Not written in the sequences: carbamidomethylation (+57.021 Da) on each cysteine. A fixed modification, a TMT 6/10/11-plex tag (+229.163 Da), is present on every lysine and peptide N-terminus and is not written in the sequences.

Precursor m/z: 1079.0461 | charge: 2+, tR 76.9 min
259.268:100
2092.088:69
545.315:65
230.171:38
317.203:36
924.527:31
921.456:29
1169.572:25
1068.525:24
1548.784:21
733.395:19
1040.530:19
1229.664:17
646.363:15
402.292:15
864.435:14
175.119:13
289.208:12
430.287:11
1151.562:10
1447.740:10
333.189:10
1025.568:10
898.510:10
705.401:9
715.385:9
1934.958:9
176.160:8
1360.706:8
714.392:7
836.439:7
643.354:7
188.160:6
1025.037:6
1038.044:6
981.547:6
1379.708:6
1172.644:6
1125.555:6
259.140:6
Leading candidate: SIDTSMGFTPLAGVAM(ox)GTR
Match probability: 99%
Elemental formula: C89[13C]4H154N23[15N]O30S2; Calculated mass: 2156.0809 Da; Share of listed intensity explained: 68%; Bonds covered: 12 of 18; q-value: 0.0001; Source protein: Acetate kinase (ackA, P37877); Residues: 221-239
Peak labels: b3 at 545.315; whole tag at 230.171; b1 at 317.203; y10-CH4SO at 924.527; b7 at 921.456; b9 at 1169.572; b8 at 1068.525; y16-CH4SO at 1548.784; b5 at 733.395; a8 at 1040.530; y13-CH4SO at 1229.664; b4 at 646.363; a2 at 402.292; b6 at 864.435; y1 at 175.119; a1 at 289.208; b2 at 430.287; b9-H2O at 1151.562; y15-CH4SO at 1447.740; y3 at 333.189; a5 at 705.401; b5-H2O at 715.385; y14-CH4SO at 1360.706; y8-CH4SO at 714.392; a6 at 836.439; y7-CH4SO at 643.354; b11 at 1379.708; y12-CH4SO at 1172.644; y2-NH3 at 259.140

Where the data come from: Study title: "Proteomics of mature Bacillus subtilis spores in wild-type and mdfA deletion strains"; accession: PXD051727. Taxonomy: Bacillus subtilis PY79. The protease used was trypsin. Data acquired on Orbitrap Fusion.